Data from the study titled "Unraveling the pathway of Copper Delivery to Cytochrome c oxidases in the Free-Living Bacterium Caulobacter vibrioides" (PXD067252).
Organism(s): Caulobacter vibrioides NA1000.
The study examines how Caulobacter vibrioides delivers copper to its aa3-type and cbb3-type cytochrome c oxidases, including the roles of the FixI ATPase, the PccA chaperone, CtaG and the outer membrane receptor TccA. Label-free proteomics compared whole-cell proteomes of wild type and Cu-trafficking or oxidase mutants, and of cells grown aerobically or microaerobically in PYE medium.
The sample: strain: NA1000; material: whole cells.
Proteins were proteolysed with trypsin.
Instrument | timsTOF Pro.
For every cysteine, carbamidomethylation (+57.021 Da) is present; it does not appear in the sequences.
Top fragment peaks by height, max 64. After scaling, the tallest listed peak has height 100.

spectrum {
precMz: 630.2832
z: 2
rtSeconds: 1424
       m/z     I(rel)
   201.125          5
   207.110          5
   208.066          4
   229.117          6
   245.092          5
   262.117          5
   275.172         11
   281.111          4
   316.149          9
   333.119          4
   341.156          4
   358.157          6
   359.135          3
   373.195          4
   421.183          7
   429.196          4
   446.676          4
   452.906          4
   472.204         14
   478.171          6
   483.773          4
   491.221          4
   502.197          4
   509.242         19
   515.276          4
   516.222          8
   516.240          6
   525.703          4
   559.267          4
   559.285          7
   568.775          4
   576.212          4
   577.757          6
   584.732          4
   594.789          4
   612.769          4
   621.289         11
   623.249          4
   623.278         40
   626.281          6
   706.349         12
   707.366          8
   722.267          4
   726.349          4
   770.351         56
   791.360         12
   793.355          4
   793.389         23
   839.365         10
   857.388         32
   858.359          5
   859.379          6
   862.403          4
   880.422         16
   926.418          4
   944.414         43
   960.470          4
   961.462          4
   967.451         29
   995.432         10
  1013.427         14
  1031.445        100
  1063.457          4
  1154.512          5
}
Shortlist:
1. DISSSFNSM(ox)GAK, 0.99
Modified residues: oxidation on M9; Matched intensity: 71%; Backbone bonds with an ion: 7 of 11; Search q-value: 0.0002; Precursor neutral mass: 1258.552 Da; Order not shown by the fragments: D1-I2, S8-M9, G10-K12
Fragment assignments: y3 275.172, y5 509.242, y6 623.278, y7 770.351, y8 857.388, y8 2+ 429.196, y9 944.414, y10 1031.445, y10 2+ 516.222, b2 229.117, b3 316.149, y5-H2O 491.221, y6-CH4SO 559.285, y7-CH4SO 706.349, y8-CH4SO 793.389, y8-H2O 839.365, y9-CH4SO 880.422, y9-H2O 926.418, y10-CH4SO 967.451, y10-H2O 1013.427, b5-H2O 472.204, a2 201.125, parent-H2O 2+ 621.289, FN internal 262.117